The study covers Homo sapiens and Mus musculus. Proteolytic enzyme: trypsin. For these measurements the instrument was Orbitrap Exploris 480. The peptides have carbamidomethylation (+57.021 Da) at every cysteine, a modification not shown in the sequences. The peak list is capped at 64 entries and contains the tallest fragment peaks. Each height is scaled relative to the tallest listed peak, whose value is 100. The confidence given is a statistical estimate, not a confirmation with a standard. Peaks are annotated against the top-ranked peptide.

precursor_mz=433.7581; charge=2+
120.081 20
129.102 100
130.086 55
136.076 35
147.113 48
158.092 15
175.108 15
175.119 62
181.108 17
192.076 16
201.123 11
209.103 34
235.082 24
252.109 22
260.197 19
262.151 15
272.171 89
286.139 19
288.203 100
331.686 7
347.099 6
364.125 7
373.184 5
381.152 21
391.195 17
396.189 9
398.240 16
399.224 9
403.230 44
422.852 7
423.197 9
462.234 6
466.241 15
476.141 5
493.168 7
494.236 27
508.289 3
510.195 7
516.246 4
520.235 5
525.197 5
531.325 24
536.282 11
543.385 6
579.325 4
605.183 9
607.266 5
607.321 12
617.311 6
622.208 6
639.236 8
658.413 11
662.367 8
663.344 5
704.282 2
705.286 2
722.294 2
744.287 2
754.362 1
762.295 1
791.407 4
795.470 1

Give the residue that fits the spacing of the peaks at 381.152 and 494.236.
Taking the difference yields 113.084, in agreement with leucine or isoleucine (L/I), residue mass 113.084.

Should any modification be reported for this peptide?
No.

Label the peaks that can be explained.
129.10 y1-H2O
130.09 y1-NH3
147.11 y1
181.11 a2
209.10 b2
260.20 y2
286.14 int(DGI)
381.15 b4
398.24 y7++
399.22 int(DGII)
423.20 int(HDGI)
466.24 a5
494.24 b5
543.39 y5
579.33 a6
607.32 b6
658.41 y6
795.47 y7

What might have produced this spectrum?
* AHDGIILK (prob. 99%)
Likely interfering peptide: NHEEEMKDLR, 3+, precursor 434.20. Ions: y1 175.12, b2 252.11, y2 288.20, y3 403.23, b4 510.20, y4 531.33, b5 639.24, y5 662.37, y6 791.41